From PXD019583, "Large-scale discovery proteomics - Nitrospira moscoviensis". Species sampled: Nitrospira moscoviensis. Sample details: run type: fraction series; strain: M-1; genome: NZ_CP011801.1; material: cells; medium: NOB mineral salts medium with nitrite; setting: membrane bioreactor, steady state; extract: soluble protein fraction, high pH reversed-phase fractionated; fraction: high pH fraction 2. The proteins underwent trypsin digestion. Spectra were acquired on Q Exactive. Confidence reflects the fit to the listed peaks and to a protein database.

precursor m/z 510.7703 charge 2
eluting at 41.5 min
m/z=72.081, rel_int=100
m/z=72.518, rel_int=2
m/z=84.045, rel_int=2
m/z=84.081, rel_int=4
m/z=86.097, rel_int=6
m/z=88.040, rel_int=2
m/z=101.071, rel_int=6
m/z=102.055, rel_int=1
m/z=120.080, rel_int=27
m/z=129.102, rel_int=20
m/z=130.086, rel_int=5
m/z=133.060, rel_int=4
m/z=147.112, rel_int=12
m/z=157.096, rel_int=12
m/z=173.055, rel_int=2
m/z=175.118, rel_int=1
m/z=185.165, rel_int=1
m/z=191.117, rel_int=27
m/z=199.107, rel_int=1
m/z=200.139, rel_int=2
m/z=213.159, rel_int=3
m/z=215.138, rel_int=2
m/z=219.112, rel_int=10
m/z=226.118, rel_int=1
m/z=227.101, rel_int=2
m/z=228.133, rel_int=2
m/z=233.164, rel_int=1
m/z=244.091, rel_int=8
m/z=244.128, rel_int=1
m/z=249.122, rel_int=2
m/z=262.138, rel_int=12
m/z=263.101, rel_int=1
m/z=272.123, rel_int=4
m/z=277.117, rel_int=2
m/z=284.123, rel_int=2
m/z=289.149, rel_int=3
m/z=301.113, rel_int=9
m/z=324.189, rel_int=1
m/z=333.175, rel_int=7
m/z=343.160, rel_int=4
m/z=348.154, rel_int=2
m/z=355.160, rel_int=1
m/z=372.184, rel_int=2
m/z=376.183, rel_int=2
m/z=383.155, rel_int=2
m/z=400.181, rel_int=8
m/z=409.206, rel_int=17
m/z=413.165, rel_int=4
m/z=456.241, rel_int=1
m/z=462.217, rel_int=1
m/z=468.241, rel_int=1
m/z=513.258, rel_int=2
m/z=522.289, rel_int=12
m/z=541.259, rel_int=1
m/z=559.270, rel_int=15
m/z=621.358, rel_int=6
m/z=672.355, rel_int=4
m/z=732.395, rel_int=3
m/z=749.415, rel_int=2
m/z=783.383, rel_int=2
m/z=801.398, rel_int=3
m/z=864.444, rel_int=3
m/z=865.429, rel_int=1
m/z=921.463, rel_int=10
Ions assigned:
147.11: y1 +K
262.14: y2 +D
409.21: y3 +F
522.29: y4 +L
621.36: y5 +V
749.42: y6 +Q
864.44: y7 +D
921.46: y8 +G
157.10: b2 +VG
272.12: b3 +D
400.18: b4 +Q
130.09: y1-NH3
732.40: y6-NH3
383.16: b4-NH3
129.10: a2
244.13: a3
372.18: a4
173.06: int. GD
185.17: int. VL-CO
200.14: int. QV-CO
213.16: int. VL
228.13: int. QV
244.09: int. DQ
263.10: int. FD
301.11: int. GDQ
343.16: int. DQV
376.18: int. LFD
456.24: int. DQVL
72.08: imm V
84.05: imm Q-NH3
84.08: imm K-NH3
86.10: imm L/I
88.04: imm D
101.07: imm Q
120.08: imm F
Possible sequences: {"VGDQVLFDK": "99%"}
Theoretical neutral mass: 1019.5288 Da | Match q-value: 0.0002 | From protein: Co-chaperonin GroES (groS, A0A0K2GAU8) | Residues: 64-72 | Species: Nitrospira moscoviensis